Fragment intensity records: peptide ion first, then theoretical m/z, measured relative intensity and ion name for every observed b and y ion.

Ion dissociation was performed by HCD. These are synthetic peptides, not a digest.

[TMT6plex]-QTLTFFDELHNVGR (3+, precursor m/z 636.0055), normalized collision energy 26
120.0811 50 imm. F
291.6590 50 y5 2+
348.2010 17 y6 2+
412.7223 17 y7 2+
445.2518 50 y4
543.7700 17 y9 2+
572.3605 33 b3
582.3107 100 y5
673.4082 50 b4
695.3947 33 y6
731.3824 17 b10 2+
820.4766 50 b5
939.4643 33 y8
1082.5720 17 b7
1086.5327 17 y9
1211.6146 33 b8

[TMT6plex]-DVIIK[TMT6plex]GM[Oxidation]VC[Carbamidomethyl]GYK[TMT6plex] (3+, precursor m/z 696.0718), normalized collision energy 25
345.1971 75 b1
376.2757 49 y1
444.2656 49 b2
514.3494 81 b5 2+
539.3391 13 y2
542.8602 25 b6 2+
557.3496 45 b3
596.3605 49 y3
616.3779 61 b7 2+
665.9120 100 b8 2+
670.4337 37 b4
708.8908 46 y8 2+
745.9274 44 b9 2+
756.3912 84 y4
765.4329 41 y9 2+
774.4381 18 b10 2+
821.9749 49 y10 2+
855.9698 24 b11 2+
871.5091 67 y11 2+

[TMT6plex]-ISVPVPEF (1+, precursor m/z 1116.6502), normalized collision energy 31
295.1288 1 y2
343.2543 19 b1
392.1816 43 y3
430.2863 57 b2
529.3547 100 b3
588.3028 7 y5
626.4075 17 b4
687.3712 2 y6
725.4759 60 b5
951.5712 5 b7

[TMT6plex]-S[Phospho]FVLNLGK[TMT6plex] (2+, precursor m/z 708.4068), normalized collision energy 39
376.2757 49 y1
397.1686 39 b1
433.2972 100 y2
544.2370 3 b2
546.3813 49 y3
643.3054 21 b3
660.4242 87 y4
756.3895 7 b4
773.5082 76 y5
870.4324 7 b5
872.5767 23 y6
1019.6451 23 y7

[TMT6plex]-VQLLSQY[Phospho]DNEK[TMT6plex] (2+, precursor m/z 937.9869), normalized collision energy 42
329.2386 61 b1
376.2757 44 y1
457.2972 100 b2
505.3183 13 y2
570.3813 49 b3
619.3613 30 y3
683.4653 23 b4
734.3882 10 y4
770.4974 11 b5
977.4178 3 y5
1141.5856 1 b7
1192.5084 5 y7
1256.6125 2 b8
1305.5925 3 y8
1370.6555 1 b9
1418.6766 1 y9

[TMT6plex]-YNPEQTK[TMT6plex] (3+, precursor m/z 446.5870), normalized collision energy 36
376.2757 28 y1
416.2423 2 y5 2+
477.3234 37 y2
507.2765 100 b2
605.3820 39 y3
733.3718 2 b4
734.4246 7 y4

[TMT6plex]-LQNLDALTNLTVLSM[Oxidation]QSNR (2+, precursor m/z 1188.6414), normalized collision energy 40
175.1190 24 y1
289.1619 8 y2
343.2543 66 b1
376.1939 9 y3
471.3128 50 b2
504.2525 14 y4
585.3558 49 b3
698.4398 20 b4
738.3199 2 y6
813.4668 100 b5
851.4040 2 y7
884.5039 47 b6
997.5880 34 b7
1098.6356 14 b8
1212.6786 18 b9
1325.7626 9 b10
1426.8103 7 b11
1525.8788 3 b12